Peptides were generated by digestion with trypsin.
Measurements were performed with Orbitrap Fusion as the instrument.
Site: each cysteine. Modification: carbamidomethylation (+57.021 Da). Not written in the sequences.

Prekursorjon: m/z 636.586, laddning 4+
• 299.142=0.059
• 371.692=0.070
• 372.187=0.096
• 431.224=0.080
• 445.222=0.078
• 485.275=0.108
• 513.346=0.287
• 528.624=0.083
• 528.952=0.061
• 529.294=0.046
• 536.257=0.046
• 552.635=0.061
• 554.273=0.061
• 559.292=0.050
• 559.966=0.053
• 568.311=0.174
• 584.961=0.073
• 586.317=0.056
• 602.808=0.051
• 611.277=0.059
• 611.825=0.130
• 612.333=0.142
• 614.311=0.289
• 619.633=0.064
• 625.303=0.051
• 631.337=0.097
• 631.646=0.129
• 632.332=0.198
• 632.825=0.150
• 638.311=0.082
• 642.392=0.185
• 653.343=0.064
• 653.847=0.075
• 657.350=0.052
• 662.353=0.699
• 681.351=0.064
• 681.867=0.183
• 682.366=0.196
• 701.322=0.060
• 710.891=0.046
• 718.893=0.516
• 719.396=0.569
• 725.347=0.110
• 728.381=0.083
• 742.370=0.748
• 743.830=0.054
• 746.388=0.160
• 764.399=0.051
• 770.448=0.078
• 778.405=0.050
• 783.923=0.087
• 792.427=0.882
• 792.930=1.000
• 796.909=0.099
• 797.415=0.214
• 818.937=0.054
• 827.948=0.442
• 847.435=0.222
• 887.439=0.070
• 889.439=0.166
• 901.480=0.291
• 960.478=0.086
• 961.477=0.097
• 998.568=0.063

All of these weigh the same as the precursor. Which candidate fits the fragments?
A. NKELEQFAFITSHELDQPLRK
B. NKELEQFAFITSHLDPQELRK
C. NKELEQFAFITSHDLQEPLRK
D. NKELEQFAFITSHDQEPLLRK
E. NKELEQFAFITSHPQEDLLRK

The answer is C.

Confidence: high
Assigned peaks: y13++ M+1 at 792.930; y13++ at 792.427; b6 at 742.370; y11++ at 662.353; y12++ M+1 at 719.396; y12++ at 718.893; y14++ at 827.948; y15++ at 901.480; b5 at 614.311; y4 at 513.346; precursor-NH3++++ at 632.332; y5 at 642.392; y9++ at 568.311; b7 at 889.439; y10++ M+1 at 612.333; y10++ at 611.825; b6-NH3 at 725.347; b4 at 485.275; b8 M+1 at 961.477; b3 at 372.187; y13-NH3++ at 783.923; b8 at 960.478; y13+++ at 528.624; b7++ at 445.222; y6 at 770.448; y11-NH3++ at 653.847; b6++ at 371.692; b15++ at 887.439; y11-H2O++ at 653.343; y8 at 998.568; b9++ at 554.273; b5-NH3++ at 299.142; a5 at 586.317; y14-H2O++ at 818.937